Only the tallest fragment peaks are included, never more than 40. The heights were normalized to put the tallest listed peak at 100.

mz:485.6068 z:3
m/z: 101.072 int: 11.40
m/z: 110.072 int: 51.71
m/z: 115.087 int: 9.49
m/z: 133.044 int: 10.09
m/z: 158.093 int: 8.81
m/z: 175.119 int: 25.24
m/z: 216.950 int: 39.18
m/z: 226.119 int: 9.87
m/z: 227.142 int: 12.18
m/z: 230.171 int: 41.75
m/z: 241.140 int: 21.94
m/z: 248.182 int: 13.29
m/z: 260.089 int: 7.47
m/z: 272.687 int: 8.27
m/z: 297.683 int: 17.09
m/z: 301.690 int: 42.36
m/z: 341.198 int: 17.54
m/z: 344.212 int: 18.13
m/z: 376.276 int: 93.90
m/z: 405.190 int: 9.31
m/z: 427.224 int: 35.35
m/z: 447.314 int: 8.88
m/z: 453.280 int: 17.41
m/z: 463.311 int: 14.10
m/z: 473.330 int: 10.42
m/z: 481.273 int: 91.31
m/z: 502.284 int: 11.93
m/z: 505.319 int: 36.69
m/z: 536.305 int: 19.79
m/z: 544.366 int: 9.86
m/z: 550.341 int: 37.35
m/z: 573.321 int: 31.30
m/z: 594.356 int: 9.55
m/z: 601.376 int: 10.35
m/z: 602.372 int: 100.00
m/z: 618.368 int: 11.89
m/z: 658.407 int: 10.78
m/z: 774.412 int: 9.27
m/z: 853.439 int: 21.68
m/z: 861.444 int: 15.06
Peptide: (tmt)-NHLSGDPEK(tmt) (confidence 0.99)
Calculated monoisotopic mass: 1453.7931 Da
Intensity explained: 64%
Bond coverage: 7 of 8
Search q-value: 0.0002
Peaks accounted for: y1 376.28; y2 505.32; y3 602.37; y3^2+ 301.69; b1 344.21; b2 481.27; b2^2+ 241.14; b3 594.36; b3^2+ 297.68; b4^2+ 341.20; b6 853.44; b6^2+ 427.22; a2 453.28; internal-SGD 260.09; Imm-H 110.07; tag ion 230.17

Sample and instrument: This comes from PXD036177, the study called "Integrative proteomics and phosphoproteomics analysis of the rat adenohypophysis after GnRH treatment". Organism of origin: Rattus norvegicus. The sample: material: adenohypophysis; multiplexed conditions: negative control and GnRH (gonadorelin) treated. Protease used: trypsin. MS2 spectra: HCD, acquired on Q Exactive HF.